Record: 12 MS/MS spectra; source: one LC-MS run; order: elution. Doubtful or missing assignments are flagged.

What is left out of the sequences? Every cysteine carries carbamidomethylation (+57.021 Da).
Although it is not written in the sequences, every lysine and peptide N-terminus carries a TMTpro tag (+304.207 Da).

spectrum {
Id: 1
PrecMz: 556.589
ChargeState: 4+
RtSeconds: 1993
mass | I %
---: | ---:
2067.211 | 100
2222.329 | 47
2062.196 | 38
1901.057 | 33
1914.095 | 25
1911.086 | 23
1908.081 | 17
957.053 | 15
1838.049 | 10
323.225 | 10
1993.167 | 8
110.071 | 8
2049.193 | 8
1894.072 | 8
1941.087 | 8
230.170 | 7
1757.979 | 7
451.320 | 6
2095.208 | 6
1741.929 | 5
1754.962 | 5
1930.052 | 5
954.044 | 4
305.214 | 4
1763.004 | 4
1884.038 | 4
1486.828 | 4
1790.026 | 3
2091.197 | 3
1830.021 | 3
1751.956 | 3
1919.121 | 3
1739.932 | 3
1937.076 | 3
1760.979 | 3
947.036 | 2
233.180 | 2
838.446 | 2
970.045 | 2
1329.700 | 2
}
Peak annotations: y_1 at 451.320, y_4 at 838.446, y_7 at 1486.828, tag ion at 305.214
Peptide: KSKEEEEK
Chance of being right: 90%
Molecular formula: C73[13C]28H171N15[15N]8O30
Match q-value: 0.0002

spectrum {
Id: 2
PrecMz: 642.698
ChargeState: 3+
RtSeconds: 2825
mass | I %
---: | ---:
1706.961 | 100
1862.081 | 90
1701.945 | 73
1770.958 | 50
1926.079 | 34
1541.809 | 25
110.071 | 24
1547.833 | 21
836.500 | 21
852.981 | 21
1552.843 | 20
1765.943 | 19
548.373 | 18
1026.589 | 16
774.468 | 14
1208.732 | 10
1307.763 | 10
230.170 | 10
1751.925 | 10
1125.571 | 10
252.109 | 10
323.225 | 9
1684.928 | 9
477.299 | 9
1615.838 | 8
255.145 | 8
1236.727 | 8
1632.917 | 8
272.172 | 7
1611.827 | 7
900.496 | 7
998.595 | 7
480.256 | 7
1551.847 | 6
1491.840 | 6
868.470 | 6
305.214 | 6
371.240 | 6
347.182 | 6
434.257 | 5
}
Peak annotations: y_2 at 272.172, y_3 at 371.240, y_8 at 900.496, b_3 at 1026.589, b_5 at 1236.727, b_6 at 1307.763, y_2-NH3 at 255.145, y_8-CH4SO at 836.500, y_10-CH4SO at 1125.571, b_8-CH4SO at 1491.840, a_3 at 998.595, a_5 at 1208.732, precursor at 1926.079, tag ion at 305.214
Peptide: KCEPIAM[Oxidation]TVPR
Chance of being right: 90%
Molecular formula: C71[13C]14H146N18[15N]4O23S2
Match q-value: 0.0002

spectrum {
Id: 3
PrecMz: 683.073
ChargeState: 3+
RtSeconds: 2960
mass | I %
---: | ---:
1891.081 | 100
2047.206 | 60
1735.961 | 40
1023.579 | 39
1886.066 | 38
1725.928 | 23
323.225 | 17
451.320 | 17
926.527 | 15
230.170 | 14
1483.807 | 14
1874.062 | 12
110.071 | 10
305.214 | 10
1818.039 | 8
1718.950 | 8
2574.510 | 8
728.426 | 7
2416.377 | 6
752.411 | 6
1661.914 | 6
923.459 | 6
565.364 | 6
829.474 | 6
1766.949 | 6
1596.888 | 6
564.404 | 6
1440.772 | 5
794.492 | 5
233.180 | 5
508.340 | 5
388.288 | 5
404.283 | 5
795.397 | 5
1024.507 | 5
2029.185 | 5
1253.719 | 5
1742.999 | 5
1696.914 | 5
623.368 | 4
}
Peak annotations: y_1 at 451.320, y_2 at 564.404, y_4 at 794.492, b_1 at 404.283, b_5 at 1253.719, b_7 at 1483.807, b_8 at 1596.888, precursor at 2047.206, tag ion at 305.214
Peptide: VKECQTELK
Chance of being right: 90%
Molecular formula: C71[13C]21H158N16[15N]6O26S
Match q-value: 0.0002

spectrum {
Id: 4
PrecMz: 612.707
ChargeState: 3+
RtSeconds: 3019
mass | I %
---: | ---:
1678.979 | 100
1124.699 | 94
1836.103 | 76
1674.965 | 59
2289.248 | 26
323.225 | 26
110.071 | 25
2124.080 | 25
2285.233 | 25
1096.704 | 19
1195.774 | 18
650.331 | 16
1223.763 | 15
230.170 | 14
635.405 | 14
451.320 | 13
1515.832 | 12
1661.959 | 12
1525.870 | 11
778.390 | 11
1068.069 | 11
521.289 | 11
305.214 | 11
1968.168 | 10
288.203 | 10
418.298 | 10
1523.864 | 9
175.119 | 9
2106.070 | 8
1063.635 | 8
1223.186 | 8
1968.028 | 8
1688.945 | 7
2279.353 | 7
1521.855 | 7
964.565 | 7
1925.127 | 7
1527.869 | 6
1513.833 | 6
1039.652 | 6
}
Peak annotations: y_1 at 451.320, precursor at 1836.103, tag ion at 305.214
Peptide: KELNEYK
Chance of being right: 60%
Also possible: something unlisted (40%)

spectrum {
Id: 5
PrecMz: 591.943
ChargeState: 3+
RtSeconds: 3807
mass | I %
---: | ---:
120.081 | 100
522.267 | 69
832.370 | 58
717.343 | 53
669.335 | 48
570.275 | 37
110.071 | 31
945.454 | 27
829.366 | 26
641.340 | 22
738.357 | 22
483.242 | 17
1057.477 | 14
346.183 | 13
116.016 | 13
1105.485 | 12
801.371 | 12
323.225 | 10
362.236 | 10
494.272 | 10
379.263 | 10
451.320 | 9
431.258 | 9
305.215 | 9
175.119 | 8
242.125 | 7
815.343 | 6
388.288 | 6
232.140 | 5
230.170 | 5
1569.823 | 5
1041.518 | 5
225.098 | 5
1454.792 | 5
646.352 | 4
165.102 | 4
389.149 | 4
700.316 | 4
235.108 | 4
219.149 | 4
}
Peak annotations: y_1 at 175.119, y_2 at 232.140, y_3 at 346.183, y_4 at 483.242, y_4^2 at 242.125, y_5 at 570.275, y_6 at 717.343, y_7 at 832.370, y_8 at 945.454, y_9 at 1105.485, b_1 at 362.236, b_2 at 522.267, b_3 at 669.335, b_4 at 829.366, b_6 at 1057.477, y_6-NH3 at 700.316, y_7-NH3 at 815.343, a_2 at 494.272, a_3 at 641.340, a_4 at 801.371, SH internal at 225.098, FS internal at 235.108, CLD internal at 389.149, imm H at 110.071, imm F at 120.081, tag ion at 305.215
Peptide: GCFCLDFSHNGR
Chance of being right: 99%
Molecular formula: C69[13C]7H113N21[15N]2O22S2
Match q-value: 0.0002

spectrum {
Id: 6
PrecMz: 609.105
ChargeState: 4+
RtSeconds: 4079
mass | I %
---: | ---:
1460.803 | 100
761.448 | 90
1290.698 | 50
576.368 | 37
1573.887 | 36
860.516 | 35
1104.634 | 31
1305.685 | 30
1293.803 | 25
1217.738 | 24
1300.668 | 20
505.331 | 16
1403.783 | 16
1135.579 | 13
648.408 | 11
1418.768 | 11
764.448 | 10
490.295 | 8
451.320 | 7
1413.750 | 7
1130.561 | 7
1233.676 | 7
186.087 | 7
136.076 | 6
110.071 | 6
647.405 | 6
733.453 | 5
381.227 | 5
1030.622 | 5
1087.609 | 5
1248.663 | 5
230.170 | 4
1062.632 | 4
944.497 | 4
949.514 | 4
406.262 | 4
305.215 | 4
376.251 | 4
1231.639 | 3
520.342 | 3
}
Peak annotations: y_1 at 451.320, y_4 at 764.448, y_7 at 1104.634, y_8 at 1233.676, y_9 at 1290.698, y_10 at 1403.783, y_11 at 1460.803, y_12 at 1573.887, b_1 at 406.262, b_2 at 505.331, b_3 at 576.368, b_4 at 647.405, b_5 at 761.448, b_6 at 860.516, b_8 at 1030.622, y_7-NH3 at 1087.609, a_5 at 733.453, AN internal at 186.087, tag ion at 305.215
Peptide: TVAANVIGIGEPSRPSEK
Chance of being right: 99%
Molecular formula: C94[13C]14H183N25[15N]4O33
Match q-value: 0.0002

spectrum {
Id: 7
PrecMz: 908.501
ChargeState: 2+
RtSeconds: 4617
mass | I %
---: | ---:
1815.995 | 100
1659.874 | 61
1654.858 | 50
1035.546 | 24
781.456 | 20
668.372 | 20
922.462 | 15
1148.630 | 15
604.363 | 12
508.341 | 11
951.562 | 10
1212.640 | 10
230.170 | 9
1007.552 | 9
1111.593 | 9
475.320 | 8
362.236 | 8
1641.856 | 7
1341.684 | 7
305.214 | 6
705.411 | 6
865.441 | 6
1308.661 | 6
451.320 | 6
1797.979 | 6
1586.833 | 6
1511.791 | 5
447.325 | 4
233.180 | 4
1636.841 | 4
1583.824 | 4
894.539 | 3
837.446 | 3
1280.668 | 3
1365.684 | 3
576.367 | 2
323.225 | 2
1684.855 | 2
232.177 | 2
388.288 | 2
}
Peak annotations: y_1 at 451.320, y_2 at 508.341, y_3 at 668.372, y_4 at 781.456, y_5 at 894.539, y_6 at 951.562, y_7 at 1111.593, y_8 at 1212.640, y_9 at 1341.684, b_1 at 362.236, b_2 at 475.320, b_3 at 604.363, b_4 at 705.411, b_5 at 865.441, b_6 at 922.462, b_7 at 1035.546, b_8 at 1148.630, b_9 at 1308.661, b_10 at 1365.684, a_2 at 447.325, a_3 at 576.367, a_5 at 837.446, a_7 at 1007.552, a_9 at 1280.668, precursor at 1815.995, tag ion at 305.214
Peptide: GIETCGILCGK
Chance of being right: 99%
Molecular formula: C65[13C]14H136N16[15N]4O23S2
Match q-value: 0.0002

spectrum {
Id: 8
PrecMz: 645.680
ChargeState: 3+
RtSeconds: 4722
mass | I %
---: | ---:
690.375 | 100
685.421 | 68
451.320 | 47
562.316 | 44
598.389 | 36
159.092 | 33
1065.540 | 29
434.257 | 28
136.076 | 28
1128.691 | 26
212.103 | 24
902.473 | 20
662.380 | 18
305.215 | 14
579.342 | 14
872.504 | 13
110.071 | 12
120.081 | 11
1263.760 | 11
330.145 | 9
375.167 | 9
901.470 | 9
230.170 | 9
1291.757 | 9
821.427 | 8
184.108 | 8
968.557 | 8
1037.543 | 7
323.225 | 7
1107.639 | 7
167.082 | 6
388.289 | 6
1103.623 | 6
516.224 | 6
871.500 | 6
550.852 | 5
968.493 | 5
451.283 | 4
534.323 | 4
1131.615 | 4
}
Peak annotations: y_1 at 451.320, y_2 at 598.389, y_3 at 685.421, y_4 at 871.500, b_1 at 434.257, b_2 at 562.316, b_3 at 690.375, b_5 at 901.470, a_2 at 534.323, a_3 at 662.380, PN-CO internal at 184.108, PN internal at 212.103, PNY internal at 375.167, imm F at 120.081, imm Y at 136.076, imm W at 159.092, tag ion at 305.215
Peptide: EQQPNYWSFK
Chance of being right: 99%
Molecular formula: C78[13C]14H133N17[15N]4O24
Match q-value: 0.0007

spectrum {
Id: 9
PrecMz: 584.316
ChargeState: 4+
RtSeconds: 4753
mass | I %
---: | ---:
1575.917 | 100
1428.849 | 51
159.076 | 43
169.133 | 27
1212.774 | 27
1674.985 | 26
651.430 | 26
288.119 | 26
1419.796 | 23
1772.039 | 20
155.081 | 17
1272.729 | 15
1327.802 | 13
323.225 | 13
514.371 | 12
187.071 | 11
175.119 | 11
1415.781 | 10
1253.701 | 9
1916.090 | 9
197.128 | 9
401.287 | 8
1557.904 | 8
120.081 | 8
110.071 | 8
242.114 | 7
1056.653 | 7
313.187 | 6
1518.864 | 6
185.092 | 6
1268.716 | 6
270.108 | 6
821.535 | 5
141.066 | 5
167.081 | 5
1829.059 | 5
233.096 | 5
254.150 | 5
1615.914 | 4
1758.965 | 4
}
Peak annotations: y_1 at 175.119, y_3 at 401.287, y_4 at 514.371, y_5 at 651.430, y_7 at 821.535, y_11-H2O at 1253.701, imm H at 110.071, imm F at 120.081
Peptide: TGEMSGPVFTDSGIHIILR
Chance of being right: 90%
Molecular formula: C97[13C]7H169N25[15N]2O31S
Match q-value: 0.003

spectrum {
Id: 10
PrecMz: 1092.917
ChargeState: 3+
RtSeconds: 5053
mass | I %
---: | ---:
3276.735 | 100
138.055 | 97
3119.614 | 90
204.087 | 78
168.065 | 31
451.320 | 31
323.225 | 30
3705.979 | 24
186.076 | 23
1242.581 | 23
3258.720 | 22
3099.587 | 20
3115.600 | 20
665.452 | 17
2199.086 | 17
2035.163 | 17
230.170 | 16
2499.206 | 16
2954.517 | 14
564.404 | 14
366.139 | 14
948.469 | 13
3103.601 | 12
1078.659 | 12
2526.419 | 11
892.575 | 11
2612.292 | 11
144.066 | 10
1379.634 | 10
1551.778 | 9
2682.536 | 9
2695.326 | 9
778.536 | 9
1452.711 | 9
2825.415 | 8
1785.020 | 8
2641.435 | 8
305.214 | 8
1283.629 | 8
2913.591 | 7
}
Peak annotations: y_1 at 451.320, y_2 at 564.404, y_3 at 665.452, y_4 at 778.536, y_5 at 892.575, y_6 at 1078.659, b_13 at 2199.086, b_15 at 2499.206, b_16 at 2612.292, b_17-H2O at 2695.326, precursor at 3276.735, tag ion at 305.214
Peptide: FTDDDKTDHLSWEWNLTIK
Chance of being right: 90%
Molecular formula: C131[13C]21H229N29[15N]6O44
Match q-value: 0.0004

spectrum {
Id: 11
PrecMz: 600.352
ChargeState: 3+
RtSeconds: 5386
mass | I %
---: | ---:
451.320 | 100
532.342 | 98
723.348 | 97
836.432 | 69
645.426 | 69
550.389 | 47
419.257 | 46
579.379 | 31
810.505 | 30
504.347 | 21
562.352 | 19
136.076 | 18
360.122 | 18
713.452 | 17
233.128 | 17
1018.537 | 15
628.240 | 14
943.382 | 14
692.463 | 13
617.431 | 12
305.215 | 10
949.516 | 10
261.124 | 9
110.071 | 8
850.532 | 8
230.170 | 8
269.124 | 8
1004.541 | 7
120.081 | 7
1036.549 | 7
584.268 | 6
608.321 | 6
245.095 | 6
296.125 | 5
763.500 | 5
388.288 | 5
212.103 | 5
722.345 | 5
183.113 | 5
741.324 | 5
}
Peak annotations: y_1 at 451.320, y_2 at 579.379, y_3 at 692.463, y_4 at 763.500, y_5 at 850.532, b_3 at 608.321, b_4 at 723.348, b_5 at 836.432, b_6 at 949.516, b_7 at 1036.549, y_2-NH3 at 562.352, b_7-H2O at 1018.537, tag ion at 305.215
Peptide: SSEDLLSALQK
Chance of being right: 99%
Molecular formula: C66[13C]14H137N15[15N]4O26
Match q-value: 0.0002

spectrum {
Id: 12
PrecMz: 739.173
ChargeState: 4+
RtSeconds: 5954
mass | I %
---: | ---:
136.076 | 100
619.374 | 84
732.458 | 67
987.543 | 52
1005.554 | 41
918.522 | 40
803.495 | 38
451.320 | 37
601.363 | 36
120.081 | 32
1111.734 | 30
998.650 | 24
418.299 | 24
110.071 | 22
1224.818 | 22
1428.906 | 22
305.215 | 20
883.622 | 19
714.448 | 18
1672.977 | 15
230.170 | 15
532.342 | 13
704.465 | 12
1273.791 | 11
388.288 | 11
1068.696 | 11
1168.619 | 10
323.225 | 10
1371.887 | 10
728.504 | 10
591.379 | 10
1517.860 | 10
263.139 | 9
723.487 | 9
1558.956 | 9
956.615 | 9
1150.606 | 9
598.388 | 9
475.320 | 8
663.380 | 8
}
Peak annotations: y_1 at 451.320, y_2 at 883.622, y_3 at 998.650, y_4 at 1111.734, y_5 at 1224.818, y_6 at 1371.887, y_7 at 1428.906, y_9 at 1672.977, b_1 at 418.299, b_2 at 475.320, b_3 at 532.342, b_4 at 619.374, b_5 at 732.458, b_6 at 803.495, b_7 at 918.522, b_8 at 1005.554, b_9 at 1168.619, b_4-H2O at 601.363, b_5-H2O at 714.448, b_8-H2O at 987.543, b_9-H2O at 1150.606, a_4 at 591.379, a_5 at 704.465, imm F at 120.081, imm Y at 136.076, tag ion at 305.215
Peptide: LGGSLADSYLDEGFLLDKK
Chance of being right: 99%
Molecular formula: C116[13C]21H220N24[15N]6O40
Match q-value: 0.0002

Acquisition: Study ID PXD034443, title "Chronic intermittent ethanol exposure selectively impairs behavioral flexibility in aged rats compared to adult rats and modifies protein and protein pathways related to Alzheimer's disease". Sample species: Rattus norvegicus. Conditions of this sample: material: hippocampus; time: young adult (8 weeks old at start); tmt mix: ethanol gavage and water gavage rats; fraction: 7. Proteins were proteolysed with trypsin. The data come from Q Exactive HF.